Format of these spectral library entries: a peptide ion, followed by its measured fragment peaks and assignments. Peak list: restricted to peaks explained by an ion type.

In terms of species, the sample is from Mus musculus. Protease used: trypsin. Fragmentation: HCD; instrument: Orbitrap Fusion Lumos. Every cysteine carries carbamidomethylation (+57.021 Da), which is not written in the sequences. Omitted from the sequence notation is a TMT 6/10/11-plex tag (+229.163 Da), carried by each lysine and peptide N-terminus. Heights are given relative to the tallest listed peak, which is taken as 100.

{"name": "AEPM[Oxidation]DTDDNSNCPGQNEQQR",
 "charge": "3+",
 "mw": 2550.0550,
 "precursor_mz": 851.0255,
 "peakList": [[133.043, 3, "immonium C(cam)"], [175.118, 6, "y1"], [202.082, 6, "internal NS"], [301.207, 6, "b1"], [303.178, 6, "y2"], [430.250, 46, "b2"], [431.235, 10, "y3"], [478.730, 9, "y8++"], [542.268, 5, "y4-H2O"], [549.743, 5, "y9-H2O++"], [558.746, 7, "y9++"], [560.279, 6, "y4"], [610.343, 8, "b4-CH4SO"], [725.367, 17, "b5-CH4SO"], [784.363, 6, "y6-H2O"], [789.365, 11, "b5"], [802.380, 11, "y6"], [859.401, 26, "y7"], [939.428, 12, "y8-NH3"], [941.442, 15, "b7-CH4SO"], [956.454, 100, "y8"], [1005.438, 8, "b7"], [1056.468, 10, "b8-CH4SO"], [1116.483, 11, "y9"], [1120.462, 12, "b8"], [1170.506, 7, "b9-CH4SO"], [1234.514, 8, "b9"], [1371.590, 8, "b11-CH4SO"]]}
Est. probability: 0.99

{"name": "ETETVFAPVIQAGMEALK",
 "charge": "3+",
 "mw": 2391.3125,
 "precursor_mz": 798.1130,
 "peakList": [[120.081, 24, "immonium F"], [169.133, 16, "internal PV-CO"], [197.128, 18, "internal PV"], [200.103, 3, "internal QA"], [230.170, 22, "intact tag"], [242.149, 7, "internal IQ"], [268.166, 4, "internal APV"], [310.212, 4, "internal PVI"], [359.213, 5, "b1"], [376.276, 57, "y1"], [438.271, 6, "internal PVIQ"], [489.360, 31, "y2"], [560.397, 31, "y3"], [589.303, 9, "b3"], [671.429, 4, "y4-H2O"], [672.339, 7, "b4-H2O"], [689.440, 16, "y4"], [690.351, 25, "b4"], [761.425, 9, "a5"], [771.408, 9, "b5-H2O"], [789.419, 61, "b5"], [820.480, 9, "y5"], [877.502, 39, "y6"], [908.490, 5, "a6"], [936.487, 62, "b6"], [948.538, 21, "y7"], [979.529, 4, "a7"], [1007.525, 100, "b7"], [1059.568, 6, "y8-NH3"], [1076.596, 10, "y8"], [1104.577, 4, "b8"], [1175.648, 4, "a9"], [1189.682, 5, "y9"], [1203.646, 21, "b9"], [1316.733, 6, "b10"], [1385.797, 4, "y11"]]}
Est. probability: 0.99

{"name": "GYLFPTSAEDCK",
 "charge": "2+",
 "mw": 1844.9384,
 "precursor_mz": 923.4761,
 "peakList": [[136.076, 3, "immonium Y"], [230.170, 61, "intact tag"], [259.197, 6, "a1"], [287.192, 29, "b1"], [376.276, 17, "y1"], [422.260, 45, "a2"], [450.255, 91, "b2"], [486.220, 3, "internal PTSAE"], [535.344, 39, "a3"], [536.307, 68, "y2"], [563.339, 100, "b3"], [601.247, 5, "internal PTSAED"], [651.334, 21, "y3"], [682.413, 40, "a4"], [710.407, 63, "b4"], [762.365, 2, "y4-H2O"], [780.376, 15, "y4"], [807.461, 3, "b5"], [851.413, 15, "y5"], [880.513, 3, "a6"], [908.508, 9, "b6"], [914.472, 5, "precursor-H2O++"], [938.444, 20, "y6"], [967.545, 3, "a7"], [977.527, 3, "b7-H2O"], [995.540, 7, "b7"], [1021.482, 4, "y7-H2O"], [1039.492, 13, "y7"], [1066.577, 4, "b8"], [1118.534, 11, "y8-H2O"], [1136.545, 99, "y8"], [1195.619, 5, "b9"], [1265.603, 4, "y9-H2O"], [1283.613, 28, "y9"], [1310.645, 14, "b10"], [1396.697, 9, "y10"], [1559.758, 4, "y11"]]}
Est. probability: 0.99

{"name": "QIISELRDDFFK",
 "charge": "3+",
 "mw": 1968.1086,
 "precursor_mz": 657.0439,
 "peakList": [[120.081, 24, "immonium F"], [230.170, 100, "intact tag"], [330.234, 27, "a1"], [358.229, 71, "b1"], [376.276, 58, "y1"], [443.318, 11, "a2"], [471.313, 58, "b2"], [500.247, 10, "internal LRDD"], [523.345, 43, "y2"], [584.398, 44, "b3"], [585.330, 55, "y7++"], [585.832, 73, "y7++ isotope"], [592.846, 10, "b8++"], [650.360, 46, "b9++"], [651.373, 13, "precursor-NH3+++"], [653.419, 13, "b4-H2O"], [670.413, 74, "y3"], [772.478, 14, "a5"], [782.461, 15, "b5-H2O"], [785.440, 27, "y4"], [800.472, 64, "b5"], [806.446, 12, "y11++"], [900.467, 30, "y5"], [913.556, 9, "b6"], [1039.541, 8, "y6-NH3"], [1282.683, 7, "b9-NH3"], [1283.687, 10, "b9-NH3 isotope"]]}
Est. probability: 0.99

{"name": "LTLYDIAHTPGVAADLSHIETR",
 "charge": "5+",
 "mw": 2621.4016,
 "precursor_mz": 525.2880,
 "peakList": [[136.076, 100, "immonium Y"], [175.119, 21, "y1"], [230.170, 13, "intact tag"], [254.150, 13, "internal PGV"], [276.167, 75, "y2"], [328.180, 33, "y5++"], [371.696, 15, "y6++"], [392.182, 32, "internal LYD"], [405.209, 33, "y3"], [511.251, 11, "internal PGVAAD"], [518.293, 66, "y4"], [655.352, 53, "y5"], [683.361, 14, "y13++"], [742.384, 77, "y6"], [855.468, 57, "y7"], [970.494, 45, "y8"], [1041.532, 47, "y9"], [1112.569, 57, "y10"], [1365.712, 43, "y13"]]}
Est. probability: 0.99

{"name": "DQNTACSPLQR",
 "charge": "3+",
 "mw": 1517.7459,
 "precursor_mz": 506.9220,
 "peakList": [[133.043, 21, "immonium C(cam)"], [175.119, 67, "y1"], [230.170, 83, "intact tag"], [286.151, 16, "y2-NH3"], [345.197, 38, "b1"], [473.256, 68, "b2"], [496.289, 14, "y4-NH3"], [513.315, 69, "y4"], [559.304, 16, "a3"], [587.299, 88, "b3"], [600.347, 58, "y5"], [660.352, 25, "a4"], [670.337, 29, "b4-H2O"], [688.348, 41, "b4"], [759.383, 18, "b5"], [760.378, 100, "y6"], [831.414, 22, "y7"]]}
Est. probability: 0.99